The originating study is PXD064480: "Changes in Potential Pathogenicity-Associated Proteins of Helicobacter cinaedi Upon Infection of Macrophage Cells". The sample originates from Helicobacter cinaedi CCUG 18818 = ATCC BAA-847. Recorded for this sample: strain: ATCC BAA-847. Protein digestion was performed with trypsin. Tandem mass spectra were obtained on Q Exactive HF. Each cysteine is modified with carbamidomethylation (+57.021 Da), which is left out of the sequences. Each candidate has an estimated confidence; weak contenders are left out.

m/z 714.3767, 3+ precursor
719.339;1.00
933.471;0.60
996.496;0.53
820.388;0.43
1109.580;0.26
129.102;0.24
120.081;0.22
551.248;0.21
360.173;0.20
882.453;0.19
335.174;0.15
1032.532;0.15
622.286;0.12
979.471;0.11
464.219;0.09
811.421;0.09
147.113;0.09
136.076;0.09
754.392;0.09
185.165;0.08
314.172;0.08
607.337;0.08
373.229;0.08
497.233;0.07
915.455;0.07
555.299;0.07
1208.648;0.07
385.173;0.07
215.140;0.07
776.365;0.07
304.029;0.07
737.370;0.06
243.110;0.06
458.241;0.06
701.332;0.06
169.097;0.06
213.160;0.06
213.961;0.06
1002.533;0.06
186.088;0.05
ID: KMISFFGANLVLTPASEGMK (very strong, 99%)
Formula: C97H157N23O27S2
Calculated mass: 2140.1061 Da
Mass error: +1.0 ppm
Protein match: Cysteine synthase (cysK_2, A0AAI8QFI1)
Residues whose order the peaks leave open: K1-I3, S4-F6, G18-M19
Interpreted peaks: y1 +K = 147.113; y3 +GM = 335.174; y4 +E = 464.219; y5 +S = 551.248; y6 +A = 622.286; y7 +P = 719.339; y7^2+ = 360.173; y8 +T = 820.388; y9 +L = 933.471; y10 +V = 1032.532; b3 +KMI = 373.229; b6 +SFF = 754.392; b7 +G = 811.421; b8 +A = 882.453; b9 +N = 996.496; b10 +L = 1109.580; b10^2+ = 555.299; b11 +V = 1208.648; y1-H2O = 129.102; y7-H2O = 701.332; y9-H2O = 915.455; b6-NH3 = 737.370; b9-NH3 = 979.471; PA internal = 169.097; LV-CO internal = 185.165; AN internal = 186.088; LV internal = 213.160; LT internal = 215.140; GAN internal = 243.110; PASE internal = 385.173; imm. F = 120.081